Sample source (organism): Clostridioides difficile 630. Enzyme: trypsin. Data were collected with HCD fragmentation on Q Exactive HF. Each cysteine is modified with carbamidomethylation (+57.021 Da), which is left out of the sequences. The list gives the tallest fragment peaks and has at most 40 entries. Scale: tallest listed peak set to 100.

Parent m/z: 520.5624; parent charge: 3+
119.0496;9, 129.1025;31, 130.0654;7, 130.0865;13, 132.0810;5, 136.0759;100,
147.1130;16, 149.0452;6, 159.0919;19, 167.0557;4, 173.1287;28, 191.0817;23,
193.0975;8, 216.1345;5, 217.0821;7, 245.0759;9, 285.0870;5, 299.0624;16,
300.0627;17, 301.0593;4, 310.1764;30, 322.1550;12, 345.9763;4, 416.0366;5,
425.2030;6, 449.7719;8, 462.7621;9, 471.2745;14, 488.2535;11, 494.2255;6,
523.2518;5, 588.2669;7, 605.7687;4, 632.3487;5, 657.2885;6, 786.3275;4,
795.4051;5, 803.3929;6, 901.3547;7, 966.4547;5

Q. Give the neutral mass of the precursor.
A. Take the m/z, subtract 1.00728, multiply what remains by 3, and you get 1558.665 Da.

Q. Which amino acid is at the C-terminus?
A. Lysine (K).

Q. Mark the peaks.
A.
147.11: y1
310.18: y2
425.20: y3
588.27: y4
803.39: y6
966.45: y7
605.77: y9++
129.10: y1-H2O
130.09: y1-NH3
322.16: a2
216.13: internal SK
217.08: internal DE-CO
245.08: internal DE
494.23: internal SKYN[Deamidated]
136.08: immonium Y
159.09: immonium W

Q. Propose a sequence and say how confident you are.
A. YWDEYSKYN[Deamidated]YK
How sure: very high, 99%

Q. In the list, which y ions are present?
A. y1, y2, y3, y4, y6, y7 and y9.